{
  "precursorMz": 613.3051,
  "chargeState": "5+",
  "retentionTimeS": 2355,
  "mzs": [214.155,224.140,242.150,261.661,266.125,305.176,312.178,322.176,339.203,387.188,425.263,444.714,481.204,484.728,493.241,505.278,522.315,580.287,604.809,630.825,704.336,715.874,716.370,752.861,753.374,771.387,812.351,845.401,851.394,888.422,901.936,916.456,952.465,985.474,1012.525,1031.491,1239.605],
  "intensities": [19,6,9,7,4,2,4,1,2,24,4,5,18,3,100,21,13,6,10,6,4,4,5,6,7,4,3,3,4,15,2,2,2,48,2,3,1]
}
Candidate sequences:
1) HQSVQLPREGQEDQGLTKDYGSSPLHR (confidence 0.99)
PTMs: none
Explained intensity: 34%
Cleavages seen: 14 of 26
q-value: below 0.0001
Protein: Polypyrimidine tract-binding protein 1 (Ptbp1, P17225)
Residues: 435-461
Organism: Mus musculus
Order taken from the database: H1-Q2, S3-Q5, L6-Q11, E12-D13, Y20-S22, H26-R27
Peak labels:
  312.178 y2
  425.263 y3
  522.315 y4
  261.661 y4^2
  305.176 y5^2
  916.456 y8
  1031.491 y9
  715.874 y13^2
  266.125 b2
  580.287 b5
  630.825 b11^2
  752.861 b13^2
  845.401 b15^2
  901.936 b16^2
  952.465 b17^2
  771.387 y14-17^2
  985.474 y18-18^2
  339.203 int(QLP)
  716.370 y13^2 M+1

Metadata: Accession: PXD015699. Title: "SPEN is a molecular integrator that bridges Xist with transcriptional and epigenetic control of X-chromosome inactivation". The sample was prepared from Mus musculus. Cleavage enzyme: trypsin. Run on Q Exactive HF-X, fragmented with HCD.